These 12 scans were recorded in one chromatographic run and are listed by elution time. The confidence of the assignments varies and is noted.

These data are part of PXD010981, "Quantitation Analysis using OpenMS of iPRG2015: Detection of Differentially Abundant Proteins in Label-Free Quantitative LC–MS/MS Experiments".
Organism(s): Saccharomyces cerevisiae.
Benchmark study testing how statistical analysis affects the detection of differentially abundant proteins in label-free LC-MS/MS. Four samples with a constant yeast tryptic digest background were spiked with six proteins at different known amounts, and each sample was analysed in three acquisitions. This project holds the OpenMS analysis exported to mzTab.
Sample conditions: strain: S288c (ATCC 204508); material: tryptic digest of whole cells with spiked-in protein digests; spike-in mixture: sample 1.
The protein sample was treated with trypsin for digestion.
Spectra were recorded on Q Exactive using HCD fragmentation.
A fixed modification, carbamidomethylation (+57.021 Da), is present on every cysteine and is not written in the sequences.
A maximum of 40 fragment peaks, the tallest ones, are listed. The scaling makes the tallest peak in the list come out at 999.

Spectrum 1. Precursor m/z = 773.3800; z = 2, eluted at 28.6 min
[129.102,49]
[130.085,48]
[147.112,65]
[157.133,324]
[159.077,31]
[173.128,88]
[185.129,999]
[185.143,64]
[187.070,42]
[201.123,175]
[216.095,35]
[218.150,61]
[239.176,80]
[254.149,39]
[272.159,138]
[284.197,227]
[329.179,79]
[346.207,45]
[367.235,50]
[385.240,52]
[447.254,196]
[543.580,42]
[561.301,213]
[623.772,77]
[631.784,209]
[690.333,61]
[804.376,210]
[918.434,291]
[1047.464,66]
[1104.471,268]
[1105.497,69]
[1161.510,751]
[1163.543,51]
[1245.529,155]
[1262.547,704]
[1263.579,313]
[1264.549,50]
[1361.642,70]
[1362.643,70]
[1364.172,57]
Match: IAVTGGENNENTQAK
Reliability: secure
Competing matches: none
Ion assignments: y1+ at 147.11, y2+ at 218.15, y3+ at 346.21, y4+ at 447.25, y5+ at 561.30, y6+ at 690.33, y7+ at 804.38, y8+ at 918.43, y9+ at 1047.46, y10+ at 1104.47, y11+ at 1161.51, y12+ at 1262.55, y12++ at 631.78, y13+ at 1361.64, b2+ at 185.13, b3+ at 284.20, b4+ at 385.24, y1-H2O+ at 129.10, y1-NH3+ at 130.09, y2-NH3+ at 201.12, y3-NH3+ at 329.18, y12-NH3+ at 1245.53, b4-H2O+ at 367.24, a2+ at 157.13, int. TG at 159.08, int. GE at 187.07, int. NT at 216.10, int. AVT-H2O at 254.15, int. AVT at 272.16, y13+ iso1 at 1362.64

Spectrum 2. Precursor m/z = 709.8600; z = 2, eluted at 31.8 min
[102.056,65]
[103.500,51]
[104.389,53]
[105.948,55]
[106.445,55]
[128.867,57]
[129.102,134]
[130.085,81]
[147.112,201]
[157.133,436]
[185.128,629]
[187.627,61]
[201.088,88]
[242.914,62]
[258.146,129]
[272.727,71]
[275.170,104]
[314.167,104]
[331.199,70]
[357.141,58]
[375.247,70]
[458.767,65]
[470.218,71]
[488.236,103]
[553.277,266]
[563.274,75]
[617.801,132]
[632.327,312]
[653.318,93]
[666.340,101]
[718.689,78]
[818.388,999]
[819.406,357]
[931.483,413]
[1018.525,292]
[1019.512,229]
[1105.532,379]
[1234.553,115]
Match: LAESSIGEAREEK
Reliability: secure
Competing matches: none
Ion assignments: y1+ at 147.11, y5+ at 632.33, y7+ at 818.39, y8+ at 931.48, y9+ at 1018.53, y10+ at 1105.53, y10++ at 553.28, y11++ at 617.80, y12++ at 653.32, b2+ at 185.13, b3+ at 314.17, b5+ at 488.24, y1-H2O+ at 129.10, y1-NH3+ at 130.09, y2-H2O+ at 258.15, b5-H2O+ at 470.22, b11-H2O++ at 563.27, a2+ at 157.13, int. AE at 201.09, E immonium at 102.06

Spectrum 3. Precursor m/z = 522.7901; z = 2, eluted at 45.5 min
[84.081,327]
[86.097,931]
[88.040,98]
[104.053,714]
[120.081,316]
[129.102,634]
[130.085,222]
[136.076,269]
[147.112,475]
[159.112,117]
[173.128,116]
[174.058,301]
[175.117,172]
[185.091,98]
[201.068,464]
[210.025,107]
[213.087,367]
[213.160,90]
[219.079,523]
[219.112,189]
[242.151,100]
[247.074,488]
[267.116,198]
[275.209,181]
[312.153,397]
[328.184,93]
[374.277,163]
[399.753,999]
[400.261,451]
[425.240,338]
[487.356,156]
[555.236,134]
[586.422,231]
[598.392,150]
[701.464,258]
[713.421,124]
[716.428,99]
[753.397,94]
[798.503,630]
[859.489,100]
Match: MDPDVLVKK
Reliability: secure
Competing matches: none
Ion assignments: y1+ at 147.11, y2+ at 275.21, y3+ at 374.28, y4+ at 487.36, y5+ at 586.42, y6+ at 701.46, y7+ at 798.50, y7++ at 399.75, b2+ at 247.07, y1-H2O+ at 129.10, y1-NH3+ at 130.09, a2+ at 219.08, int. DP-CO at 185.09, int. DP at 213.09, int. VL at 213.16, int. PDV at 312.15, int. DVL at 328.18, int. PDVL at 425.24, K-NH3 immonium at 84.08, L/I immonium at 86.10, D immonium at 88.04, M immonium at 104.05

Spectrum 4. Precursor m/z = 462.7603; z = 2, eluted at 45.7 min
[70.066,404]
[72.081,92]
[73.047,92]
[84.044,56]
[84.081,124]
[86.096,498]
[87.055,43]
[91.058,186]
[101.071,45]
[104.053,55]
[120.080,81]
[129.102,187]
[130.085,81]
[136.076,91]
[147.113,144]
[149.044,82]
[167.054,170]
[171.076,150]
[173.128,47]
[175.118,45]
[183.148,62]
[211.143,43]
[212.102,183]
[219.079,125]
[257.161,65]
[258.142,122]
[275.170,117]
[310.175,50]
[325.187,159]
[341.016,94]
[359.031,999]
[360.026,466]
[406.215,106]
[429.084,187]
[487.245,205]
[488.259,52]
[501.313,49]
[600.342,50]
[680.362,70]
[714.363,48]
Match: LPNIPDQK
Reliability: secure
Competing matches: none
Ion assignments: y1+ at 147.11, y2+ at 275.17, y4+ at 487.25, y5+ at 600.34, y7++ at 406.22, b2+ at 211.14, b3+ at 325.19, y1-H2O+ at 129.10, y1-NH3+ at 130.09, y2-H2O+ at 257.16, y2-NH3+ at 258.14, a2+ at 183.15, P immonium at 70.07, Q-NH3 immonium at 84.04, K-NH3 immonium at 84.08, L/I immonium at 86.10, N immonium at 87.06, Q immonium at 101.07

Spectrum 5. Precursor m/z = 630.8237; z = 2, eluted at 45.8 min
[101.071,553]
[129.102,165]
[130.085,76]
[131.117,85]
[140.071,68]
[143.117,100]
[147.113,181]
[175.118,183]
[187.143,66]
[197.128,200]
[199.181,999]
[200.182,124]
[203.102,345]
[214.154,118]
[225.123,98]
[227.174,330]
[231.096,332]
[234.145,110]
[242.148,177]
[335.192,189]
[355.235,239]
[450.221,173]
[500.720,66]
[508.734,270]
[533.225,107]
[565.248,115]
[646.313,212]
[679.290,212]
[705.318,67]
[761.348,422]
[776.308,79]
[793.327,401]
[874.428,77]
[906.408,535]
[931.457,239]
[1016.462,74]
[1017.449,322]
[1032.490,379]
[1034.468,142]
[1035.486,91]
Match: LLQLNNDDTSK
Reliability: secure
Competing matches: none
Ion assignments: y1+ at 147.11, y2+ at 234.15, y3+ at 335.19, y4+ at 450.22, y5+ at 565.25, y6+ at 679.29, y7+ at 793.33, y8+ at 906.41, y9+ at 1034.47, b2+ at 227.17, b3+ at 355.24, y1-H2O+ at 129.10, y1-NH3+ at 130.09, y7-NH3+ at 776.31, y9-H2O+ at 1016.46, y9-NH3+ at 1017.45, y9-H2O++ at 508.73, a2+ at 199.18, int. LQ-CO at 214.15, int. LQ at 242.15, Q immonium at 101.07

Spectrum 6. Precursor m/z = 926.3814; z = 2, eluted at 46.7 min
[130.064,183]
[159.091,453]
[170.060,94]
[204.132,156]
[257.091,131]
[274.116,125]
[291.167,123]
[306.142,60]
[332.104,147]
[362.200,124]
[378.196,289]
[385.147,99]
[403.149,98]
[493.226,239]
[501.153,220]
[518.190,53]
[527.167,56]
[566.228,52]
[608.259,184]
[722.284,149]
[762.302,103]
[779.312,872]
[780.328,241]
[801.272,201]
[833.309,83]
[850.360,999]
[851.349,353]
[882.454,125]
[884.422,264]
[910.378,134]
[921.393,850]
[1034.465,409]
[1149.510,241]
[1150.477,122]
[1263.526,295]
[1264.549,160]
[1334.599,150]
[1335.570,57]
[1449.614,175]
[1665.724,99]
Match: WSEDANDLAAGNDDSSGK
Reliability: secure
Competing matches: none
Ion assignments: y2+ at 204.13, y3+ at 291.17, y4+ at 378.20, y5+ at 493.23, y6+ at 608.26, y7+ at 722.28, y8+ at 779.31, y9+ at 850.36, y10+ at 921.39, y11+ at 1034.47, y12+ at 1149.51, y13+ at 1263.53, y14+ at 1334.60, y15+ at 1449.61, b2+ at 274.12, b4+ at 518.19, y8-NH3+ at 762.30, b3-H2O+ at 385.15, b7-NH3+ at 801.27, int. SEDA at 403.15, W immonium at 159.09

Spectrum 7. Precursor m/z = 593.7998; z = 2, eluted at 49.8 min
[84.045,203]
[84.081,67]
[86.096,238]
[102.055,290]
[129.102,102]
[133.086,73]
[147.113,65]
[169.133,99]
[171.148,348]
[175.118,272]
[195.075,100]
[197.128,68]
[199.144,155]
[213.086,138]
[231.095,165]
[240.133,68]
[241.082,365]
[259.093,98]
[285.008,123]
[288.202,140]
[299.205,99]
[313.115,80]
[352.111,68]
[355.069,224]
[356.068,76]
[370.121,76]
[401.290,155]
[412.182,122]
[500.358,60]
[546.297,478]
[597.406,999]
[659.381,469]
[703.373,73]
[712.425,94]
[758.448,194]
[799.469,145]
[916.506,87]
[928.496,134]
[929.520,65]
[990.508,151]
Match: EEESDPVIIR
Reliability: secure
Competing matches: none
Ion assignments: y1+ at 175.12, y2+ at 288.20, y3+ at 401.29, y4+ at 500.36, y5+ at 597.41, y5++ at 299.21, y6+ at 712.43, y7+ at 799.47, y8+ at 928.50, b2+ at 259.09, b2-H2O+ at 241.08, b3-H2O+ at 370.12, a1+ at 102.06, a2+ at 231.10, int. PV-CO at 169.13, int. PV at 197.13, int. DP at 213.09, E-H2O immonium at 84.05, L/I immonium at 86.10

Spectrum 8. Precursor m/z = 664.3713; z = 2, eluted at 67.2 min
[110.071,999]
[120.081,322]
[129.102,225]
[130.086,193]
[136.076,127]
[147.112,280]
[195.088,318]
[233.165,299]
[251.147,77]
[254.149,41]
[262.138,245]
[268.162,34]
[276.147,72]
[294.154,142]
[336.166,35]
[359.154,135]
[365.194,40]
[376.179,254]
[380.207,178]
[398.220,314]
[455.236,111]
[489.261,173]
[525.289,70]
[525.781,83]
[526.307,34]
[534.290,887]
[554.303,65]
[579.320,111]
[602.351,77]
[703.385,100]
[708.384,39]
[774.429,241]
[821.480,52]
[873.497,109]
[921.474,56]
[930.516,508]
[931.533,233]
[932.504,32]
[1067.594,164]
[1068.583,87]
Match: FIHGVATLLNDK
Reliability: secure
Competing matches: none
Ion assignments: y1+ at 147.11, y2+ at 262.14, y3+ at 376.18, y4+ at 489.26, y5+ at 602.35, y6+ at 703.39, y7+ at 774.43, y8+ at 873.50, y9+ at 930.52, y10+ at 1067.59, y10++ at 534.29, b3+ at 398.22, b4+ at 455.24, b5+ at 554.30, y1-H2O+ at 129.10, y1-NH3+ at 130.09, y3-NH3+ at 359.15, y10-NH3++ at 525.78, b3-H2O+ at 380.21, b7-H2O+ at 708.38, b10-NH3++ at 525.29, a2+ at 233.17, a5+ at 526.31, int. HG at 195.09, int. IH at 251.15, int. HGV at 294.15, H immonium at 110.07, F immonium at 120.08

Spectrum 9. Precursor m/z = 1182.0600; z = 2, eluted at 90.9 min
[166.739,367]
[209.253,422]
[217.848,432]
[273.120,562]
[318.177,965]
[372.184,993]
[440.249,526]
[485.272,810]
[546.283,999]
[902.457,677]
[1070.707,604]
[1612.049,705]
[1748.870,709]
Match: GTNVLMADGSIECIENIEVGNK
Reliability: probable
Competing matches: none
Ion assignments: y3+ at 318.18, y5+ at 546.28, y8+ at 902.46, b3+ at 273.12, b4+ at 372.18, b5+ at 485.27

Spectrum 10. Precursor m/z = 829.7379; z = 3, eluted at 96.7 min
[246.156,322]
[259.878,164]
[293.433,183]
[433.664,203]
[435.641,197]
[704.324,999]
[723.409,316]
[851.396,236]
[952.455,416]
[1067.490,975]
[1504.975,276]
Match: YSDLNTLLATGTGIDTFGNTGEAR
Reliability: uncertain
Competing matches: none
Ion assignments: y2+ at 246.16, y7+ at 704.32, y8+ at 851.40, y9+ at 952.46, y10+ at 1067.49

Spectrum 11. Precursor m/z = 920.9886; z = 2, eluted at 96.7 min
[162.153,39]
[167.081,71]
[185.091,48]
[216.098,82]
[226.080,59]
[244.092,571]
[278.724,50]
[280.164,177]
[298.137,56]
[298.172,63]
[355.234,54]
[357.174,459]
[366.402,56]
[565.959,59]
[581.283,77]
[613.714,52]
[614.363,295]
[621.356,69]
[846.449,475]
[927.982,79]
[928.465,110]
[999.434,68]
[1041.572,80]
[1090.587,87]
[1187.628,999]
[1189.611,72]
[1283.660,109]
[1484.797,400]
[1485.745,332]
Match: NELPSLPMLPSEATLTK
Reliability: probable
Competing matches: none
Ion assignments: y8+ at 846.45, y10+ at 1090.59, y11+ at 1187.63, y14+ at 1484.80, b2+ at 244.09, b3+ at 357.17, b2-H2O+ at 226.08, a2+ at 216.10, int. PS-H2O at 167.08, int. PS at 185.09

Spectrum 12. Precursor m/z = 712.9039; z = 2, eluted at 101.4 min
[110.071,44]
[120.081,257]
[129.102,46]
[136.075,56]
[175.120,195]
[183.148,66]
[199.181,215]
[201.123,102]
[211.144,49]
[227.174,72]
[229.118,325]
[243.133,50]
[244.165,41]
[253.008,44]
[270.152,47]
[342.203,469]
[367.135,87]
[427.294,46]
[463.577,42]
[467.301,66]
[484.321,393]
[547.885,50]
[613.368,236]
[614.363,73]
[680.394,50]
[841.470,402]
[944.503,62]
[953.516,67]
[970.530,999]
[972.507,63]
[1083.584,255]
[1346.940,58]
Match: LDLIEEVEPLVR
Reliability: secure
Competing matches: none
Ion assignments: y1+ at 175.12, y4+ at 484.32, y5+ at 613.37, y7+ at 841.47, y8+ at 970.53, y9+ at 1083.58, b2+ at 229.12, b3+ at 342.20, y4-NH3+ at 467.30, a2+ at 201.12, int. PL-CO at 183.15, int. LI-CO at 199.18, int. PL at 211.14, int. LI at 227.17, int. IE at 243.13